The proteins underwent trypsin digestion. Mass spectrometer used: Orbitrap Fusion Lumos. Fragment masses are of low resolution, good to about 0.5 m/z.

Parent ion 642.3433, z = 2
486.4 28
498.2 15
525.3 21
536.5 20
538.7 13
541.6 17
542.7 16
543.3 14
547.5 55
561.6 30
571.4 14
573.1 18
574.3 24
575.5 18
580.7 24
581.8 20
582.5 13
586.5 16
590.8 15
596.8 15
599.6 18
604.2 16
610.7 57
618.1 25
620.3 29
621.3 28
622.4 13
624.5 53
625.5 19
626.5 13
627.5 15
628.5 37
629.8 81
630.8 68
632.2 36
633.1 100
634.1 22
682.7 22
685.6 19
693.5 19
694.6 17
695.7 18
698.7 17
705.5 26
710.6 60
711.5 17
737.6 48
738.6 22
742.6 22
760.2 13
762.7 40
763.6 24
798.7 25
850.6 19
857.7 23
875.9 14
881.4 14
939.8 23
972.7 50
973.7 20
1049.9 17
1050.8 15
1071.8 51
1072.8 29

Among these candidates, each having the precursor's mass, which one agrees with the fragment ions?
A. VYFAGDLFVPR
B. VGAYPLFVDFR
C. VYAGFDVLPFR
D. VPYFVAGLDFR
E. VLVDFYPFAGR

E

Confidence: 0.98
Assignments:
* 547.5 = y5
* 633.1 = precursor-H2O++
* 710.6 = y6
* 711.5 = y6 M+1
* 737.6 = b6
* 738.6 = b6 M+1
* 857.7 = y7
* 972.7 = y8
* 973.7 = y8 M+1
* 1071.8 = y9
* 1072.8 = y9 M+1